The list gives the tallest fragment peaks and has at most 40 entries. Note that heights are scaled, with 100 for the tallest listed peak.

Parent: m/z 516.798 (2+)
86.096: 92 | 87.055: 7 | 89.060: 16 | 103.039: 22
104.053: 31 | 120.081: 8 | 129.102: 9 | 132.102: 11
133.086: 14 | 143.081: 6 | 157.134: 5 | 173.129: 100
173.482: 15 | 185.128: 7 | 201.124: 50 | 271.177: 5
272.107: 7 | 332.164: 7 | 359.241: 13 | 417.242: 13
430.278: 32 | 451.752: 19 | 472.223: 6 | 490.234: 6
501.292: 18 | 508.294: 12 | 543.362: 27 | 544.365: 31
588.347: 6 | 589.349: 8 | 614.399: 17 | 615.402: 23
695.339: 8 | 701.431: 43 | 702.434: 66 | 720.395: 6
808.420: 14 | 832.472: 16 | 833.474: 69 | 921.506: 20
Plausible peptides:
#1 SLMSALAARL: 99%
PTMs: none; Theoretical neutral mass: 1031.5798 Da; Intensity explained: 54%; Bond coverage: 7 of 9; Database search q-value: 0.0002; Protein match: Bifunctional methylenetetrahydrofolate dehydrogenase/cyclohydrolase, mitochondrial (MTHFD2, P13995); Precursor neutral mass: 1031.581 Da; Stretches of unproven order: S1-L2, A8-R9
Ions assigned:
| m/z | ion |
|---|---|
| 132.10 | y1 |
| 359.24 | y3 |
| 430.28 | y4 |
| 543.36 | y5 |
| 614.40 | y6 |
| 701.43 | y7 |
| 832.47 | y8 |
| 201.12 | b2 |
| 332.16 | b3 |
| 490.23 | b5 |
| 271.18 | y2-NH3 |
| 472.22 | b5-H2O |
| 173.13 | a2 |
| 143.08 | int(AA) |
| 157.13 | int(AL-CO) |
| 185.13 | int(AL) |
| 86.10 | immonium L/I |
| 104.05 | immonium M |

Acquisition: The sample originates from Homo sapiens. Experimental condition: run type: fraction series; strain: SK-N-MC expressing HLA-A*02:01; material: cells; health: Ewing sarcoma; treatment: interferon gamma; dose: 100 IU/mL; time: 24 h; extract: HLA class I peptides (bb7.2 immunoprecipitation); fraction: 2. These peptides were analyzed without prior protease digestion. Spectra were recorded on Orbitrap Fusion using HCD fragmentation.